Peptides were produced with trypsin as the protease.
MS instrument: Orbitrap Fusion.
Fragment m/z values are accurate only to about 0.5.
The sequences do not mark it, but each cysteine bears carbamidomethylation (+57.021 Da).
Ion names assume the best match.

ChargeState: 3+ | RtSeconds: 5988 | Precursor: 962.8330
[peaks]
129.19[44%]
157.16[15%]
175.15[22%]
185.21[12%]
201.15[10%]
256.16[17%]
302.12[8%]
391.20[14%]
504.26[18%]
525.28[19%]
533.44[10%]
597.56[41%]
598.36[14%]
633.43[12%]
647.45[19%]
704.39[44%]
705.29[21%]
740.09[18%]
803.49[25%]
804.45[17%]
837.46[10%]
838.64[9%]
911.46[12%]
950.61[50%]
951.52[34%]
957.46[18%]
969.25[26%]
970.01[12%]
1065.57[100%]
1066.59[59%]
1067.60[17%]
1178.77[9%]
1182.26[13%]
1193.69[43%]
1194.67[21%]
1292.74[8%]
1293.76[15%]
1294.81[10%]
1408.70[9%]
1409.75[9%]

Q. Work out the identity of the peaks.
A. y1+ (175.15), y3+ (391.20), y4+ (504.26), y5+ (633.43), y6+ (704.39), y7+ (803.49), y9+ (1065.57), y10+ (1193.69), y10++ (597.56), y11+ (1292.74), y13++ (740.09), b2+ (185.21), b3+ (256.16), b5+ (525.28), b8+ (837.46), b11+ (1178.77), b12+ (1293.76), b12++ (647.45), b13+ (1408.70), a2+ or y1-H2O+ (157.16), b10++ or y9++ (533.44), y16++ or b17++ (911.46), b9+ or y8+ (950.61), b18++ or y17++ (969.25), y6+ isotope (705.29), y9+ isotope (1066.59), y10+ isotope (1194.67), b12+ isotope (1294.81), b13+ isotope (1409.75)

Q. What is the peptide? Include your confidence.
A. LAAIRPSQIDLDDADVKDFVAEISER 99%

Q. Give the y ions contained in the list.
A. y1, y3, y4, y5, y6, y7, y9, y10, y11 and y13.

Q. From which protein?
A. Fatty acid synthase (MSMEI_4637, I7GCU8), residues 1500 to 1525.

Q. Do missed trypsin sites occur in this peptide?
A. missed=1; after K17.